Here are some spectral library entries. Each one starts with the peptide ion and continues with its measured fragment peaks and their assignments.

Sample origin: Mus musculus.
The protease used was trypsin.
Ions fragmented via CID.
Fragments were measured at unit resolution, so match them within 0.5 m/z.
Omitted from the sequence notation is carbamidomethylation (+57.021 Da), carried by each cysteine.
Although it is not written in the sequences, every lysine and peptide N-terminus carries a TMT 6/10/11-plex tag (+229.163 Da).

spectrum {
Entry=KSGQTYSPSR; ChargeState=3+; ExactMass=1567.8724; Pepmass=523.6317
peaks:
* 517.58: 100 precursor-H2O³⁺
* 707.38: 98
* 706.06: 91
* 514.54: 88
* 605.77: 63 b7²⁺
* 697.94: 52 b9²⁺
* 562.25: 26 b6²⁺
* 508.94: 25
* 488.56: 21
* 513.45: 21
* 480.74: 18 b5²⁺
* 430.16: 16 b4²⁺
* 497.26: 14
* 891.16: 14
* 530.20: 14
* 230.14: 12
* 596.78: 12 b7-H2O²⁺
* 492.74: 10
* 602.17: 9
* 445.14: 9
* 688.71: 9
* 710.08: 9
* 683.66: 8
* 609.20: 8 y5
* 416.04: 8
* 502.55: 8
* 342.05: 8
* 591.64: 8
* 670.18: 8
* 889.17: 8
* 175.06: 8 y1
* 892.23: 8
* 511.87: 7
* 376.22: 7
* 890.11: 7
* 446.14: 7
* 505.68: 7
* 548.26: 7
* 888.20: 7
* 507.24: 7
* 817.18: 7
* 466.66: 6
* 730.17: 6
* 337.79: 6
* 458.90: 6
* 697.08: 6
* 473.24: 5
* 366.20: 5
* 294.25: 5
* 359.07: 5 y3
* 689.51: 4
* 659.11: 4
* 323.84: 4
* 574.11: 4
* 623.24: 4
* 317.13: 4
* 515.45: 4
* 280.22: 4
* 509.93: 4
* 873.04: 4
* 388.13: 4
* 501.57: 3
* 553.19: 3
* 429.25: 3 y4-NH3
}
Estimated probability: 0.99

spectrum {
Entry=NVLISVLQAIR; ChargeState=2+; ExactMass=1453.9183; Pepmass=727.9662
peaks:
* 1012.59: 100 y9
* 719.22: 83 precursor-H2O²⁺
* 786.42: 66 y7
* 899.48: 65 y8
* 556.28: 61 b3
* 669.41: 56 b4
* 443.23: 48 b2
* 344.23: 44 b1
* 1111.69: 40 y10
* 415.29: 25 a2
* 1297.61: 24
* 855.41: 24 b6
* 968.55: 23 b7
* 1167.65: 22 b9
* 584.40: 21
* 1299.64: 20
* 1225.64: 20
* 1280.81: 19 b10
* 837.35: 19
* 756.34: 19 b5
* 419.29: 18
* 1300.63: 17
* 1096.51: 16 b8
* 600.28: 16 y5
* 1296.61: 14
* 1298.58: 13
* 738.39: 13 b5-H2O
* 699.29: 12 y6
* 484.78: 11
* 710.64: 11
* 849.52: 9
* 230.23: 9
* 316.34: 8
* 706.96: 8
* 369.81: 8
* 487.23: 7 y4
* 712.89: 6
* 557.17: 5 b3+i
* 428.26: 5
* 850.36: 5
* 359.27: 4 y3
* 345.09: 4
* 528.32: 4 a3
* 1301.68: 4
* 342.26: 4
* 1022.61: 4
* 838.43: 3
* 641.36: 3 a4
* 985.46: 3
* 566.37: 3
* 704.87: 3
* 716.25: 3
* 768.29: 3
* 444.14: 3 b2+i
* 271.21: 2 y2-NH3
* 583.12: 2
* 313.33: 2
* 1226.68: 2
* 442.29: 2
* 555.33: 2
* 470.22: 2 y4-NH3
* 640.38: 2
* 378.71: 2
* 1097.58: 2 b8+i
}
Estimated probability: 0.99

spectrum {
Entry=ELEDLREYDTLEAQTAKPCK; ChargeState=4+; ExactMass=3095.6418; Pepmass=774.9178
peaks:
* 794.63: 100 y16³⁺
* 716.19: 30 b4
* 741.63: 25
* 732.26: 15
* 853.15: 14 y11²⁺
* 697.03: 12 b9²⁺
* 717.38: 12 b4+i
* 875.19: 11
* 822.23: 9 b17³⁺
* 980.66: 9
* 633.21: 6 y3
* 981.75: 5
* 788.66: 4
* 699.14: 4
* 681.58: 4 y8²⁺
* 827.31: 3
* 870.26: 3
* 745.96: 3 y9²⁺
* 793.81: 3
* 876.32: 3
* 677.14: 3
* 784.26: 3
* 735.72: 3
* 956.74: 2
* 747.30: 2 b10²⁺
* 833.02: 2 y17³⁺
* 764.06: 2
* 907.96: 2
* 868.39: 2
* 858.31: 2
* 376.22: 2
* 955.45: 2
* 975.38: 2
* 708.44: 2
* 974.44: 2
* 634.30: 2 y3+i
* 1113.47: 2
* 857.27: 1
* 489.28: 1
* 618.35: 1
* 748.37: 1
* 1112.07: 1
* 581.97: 1
* 913.43: 1
* 631.78: 1
* 869.10: 1
* 968.70: 1
}
Estimated probability: 0.99

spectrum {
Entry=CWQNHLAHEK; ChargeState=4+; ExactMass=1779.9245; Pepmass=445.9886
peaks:
* 441.72: 100 precursor-H2O⁴⁺
* 437.42: 60
* 429.99: 58
* 426.43: 51 b8³⁺
* 475.34: 48
* 469.40: 41 b9³⁺ or b5-H2O²⁺
* 570.28: 39 b7²⁺
* 505.28: 35 y2
* 638.88: 34 b8²⁺
* 376.35: 31 y1
* 539.23: 27 y7²⁺
* 417.03: 27
* 244.32: 24
* 482.43: 23 y6²⁺
* 321.96: 23 y3²⁺ or y6³⁺
* 542.86: 21
* 413.85: 19 y5²⁺
* 230.20: 18
* 539.87: 17
* 274.76: 17
* 411.28: 14
* 534.86: 12 b6²⁺
* 530.75: 12
* 624.78: 11
* 420.72: 10
* 357.33: 10 y4²⁺
* 348.61: 10
* 440.13: 10
* 478.19: 9 b5²⁺
* 464.16: 8
* 630.42: 8
* 576.26: 8 b2
* 359.90: 7
* 424.81: 7
* 460.11: 6
* 330.51: 6
* 561.96: 6
* 431.85: 6
* 704.22: 6 b3
* 396.66: 6
* 401.63: 6
* 288.67: 6
* 390.24: 6 b1
* 506.35: 5 y2+i
* 434.57: 5
* 594.99: 5
* 473.68: 5
* 593.26: 5
* 463.53: 4
* 427.99: 4
* 591.19: 4
* 341.99: 4
* 402.74: 4
* 428.81: 4
* 575.08: 4
* 545.75: 4
* 339.37: 4
* 414.85: 4
* 594.20: 4
* 377.27: 3 y1+i
* 478.93: 3
* 705.29: 3 b3+i
* 589.32: 3
* 433.03: 3
}
Estimated probability: 0.99

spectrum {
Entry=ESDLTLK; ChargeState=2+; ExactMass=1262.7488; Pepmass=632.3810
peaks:
* 614.74: 100
* 623.33: 83 precursor-H2O²⁺
* 561.10: 57 b3
* 703.26: 52 y4
* 600.57: 43
* 611.38: 38
* 1106.36: 20
* 1109.46: 17
* 1108.26: 16
* 376.21: 15 y1
* 905.38: 15 y6
* 613.86: 14
* 906.27: 14
* 610.26: 13
* 1105.35: 12
* 489.27: 12 y2
* 590.19: 11 y3
* 1034.39: 10
* 602.16: 9
* 359.13: 9 b1
* 704.27: 8 y4+i
* 612.41: 8
* 775.25: 8 b5
* 674.15: 8 b4
* 794.74: 8
* 230.16: 7
* 888.16: 7
* 649.39: 7
* 617.11: 7
* 604.19: 6
* 559.95: 6
* 620.81: 6
* 818.34: 6 y5
* 597.13: 6
* 591.23: 5 y3+i
* 1107.34: 5
* 619.55: 5
* 904.44: 5
* 519.41: 5
* 622.46: 5
* 608.96: 5
* 358.20: 4 y1-H2O
* 603.16: 4
* 562.11: 4 b3+i
* 331.24: 4
* 576.14: 4
* 446.17: 4 b2
* 626.14: 4
* 565.77: 3
* 301.68: 3
* 1089.31: 3
* 546.18: 3
* 870.07: 3
* 544.14: 3
* 557.80: 3
* 804.11: 3
* 803.10: 3
* 606.72: 3
* 675.00: 3 b4+i
* 531.09: 3
* 607.93: 3
* 553.23: 3
* 551.27: 3
* 546.80: 3
}
Estimated probability: 0.99

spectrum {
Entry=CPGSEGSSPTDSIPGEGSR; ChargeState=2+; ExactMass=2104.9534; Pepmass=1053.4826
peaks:
* 802.40: 100 y8
* 1304.67: 81 b11
* 1716.66: 43 y18
* 678.27: 38
* 1185.52: 37 y12-NH3
* 602.24: 32 y6
* 1504.57: 26 b13
* 1131.53: 20
* 1035.59: 20
* 1346.77: 19
* 1044.56: 18 precursor-H2O²⁺
* 376.31: 16
* 1115.42: 14 y11
* 980.85: 14
* 390.19: 14 b1
* 760.29: 13 b5
* 991.39: 13 b8
* 1717.85: 12 y18+i
* 1787.68: 10 b16
* 1307.24: 10
* 859.00: 10 y18²⁺
* 1505.53: 7 b13+i
* 1029.42: 6
* 1202.48: 6 y12
* 1253.20: 6
* 904.35: 6 b7
* 1486.67: 6 b13-H2O
* 362.23: 6 a1
* 1391.51: 5 b12
* 899.40: 5 y9-H2O
* 824.40: 4
* 915.27: 4
* 896.38: 4
* 1136.98: 4
* 973.43: 4 b8-H2O
* 603.19: 4
* 1476.53: 4
* 847.50: 4
* 585.27: 4 y6-NH3
* 1038.55: 4
* 1948.65: 4
* 940.17: 4
* 794.72: 4
* 1949.69: 3
* 604.22: 3
* 1007.94: 3
* 1031.25: 3
* 696.21: 3
* 542.21: 3
* 631.28: 3 b4
* 767.42: 3
* 1077.02: 3
* 563.28: 3
* 1475.48: 3 y15
* 715.22: 3 y7
* 319.31: 3 y3
* 817.26: 3 b6
* 679.16: 3
* 491.40: 3
* 1286.53: 3 b11-H2O
* 1951.62: 3
* 784.26: 3 y8-H2O
* 944.19: 3
* 1950.58: 2
}
Estimated probability: 0.99